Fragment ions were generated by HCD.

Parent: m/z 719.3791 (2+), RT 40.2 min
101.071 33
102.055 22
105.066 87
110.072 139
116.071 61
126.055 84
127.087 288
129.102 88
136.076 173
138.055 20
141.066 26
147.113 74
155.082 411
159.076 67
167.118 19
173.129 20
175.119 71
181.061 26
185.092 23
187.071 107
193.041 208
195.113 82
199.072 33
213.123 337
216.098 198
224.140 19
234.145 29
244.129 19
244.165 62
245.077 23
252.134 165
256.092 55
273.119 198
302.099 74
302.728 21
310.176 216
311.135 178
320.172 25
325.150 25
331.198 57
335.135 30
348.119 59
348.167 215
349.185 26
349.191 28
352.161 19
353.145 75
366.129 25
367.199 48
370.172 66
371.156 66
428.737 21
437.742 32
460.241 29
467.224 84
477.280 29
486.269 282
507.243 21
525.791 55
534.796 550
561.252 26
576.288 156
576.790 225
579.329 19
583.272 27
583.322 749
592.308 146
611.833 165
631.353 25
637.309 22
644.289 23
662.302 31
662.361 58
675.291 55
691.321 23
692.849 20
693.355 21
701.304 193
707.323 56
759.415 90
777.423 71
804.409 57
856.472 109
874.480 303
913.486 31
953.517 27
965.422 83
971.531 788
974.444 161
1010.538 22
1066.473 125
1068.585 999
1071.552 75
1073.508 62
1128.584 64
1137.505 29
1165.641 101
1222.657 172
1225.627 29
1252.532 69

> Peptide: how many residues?
It has 15 residues.

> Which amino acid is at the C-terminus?
Proline, P.

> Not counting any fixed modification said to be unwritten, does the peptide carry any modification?
No.

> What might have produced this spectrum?
SQGPPPPGKPQGPPP (99%)

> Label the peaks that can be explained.
116.071 (y1), 213.123 (y2), 310.176 (y3), 367.199 (y4), 592.308 (y6), 777.423 (y8), 874.480 (y9), 437.742 (y9++), 971.531 (y10), 486.269 (y10++), 1068.585 (y11), 534.796 (y11++), 1165.641 (y12), 583.322 (y12++), 1222.657 (y13), 611.833 (y13++), 216.098 (b2), 273.119 (b3), 370.172 (b4), 467.224 (b5), 1071.552 (b11), 1128.584 (b12), 1225.627 (b13), 195.113 (y2-H2O), 349.185 (y4-H2O), 199.072 (b2-NH3), 256.092 (b3-NH3), 352.161 (b4-H2O), 353.145 (b4-NH3), 127.087 (GP-CO internal), 155.082 (GP internal), 252.134 (GPP internal), 477.280 (PPPGK internal), 101.071 (Q immonium)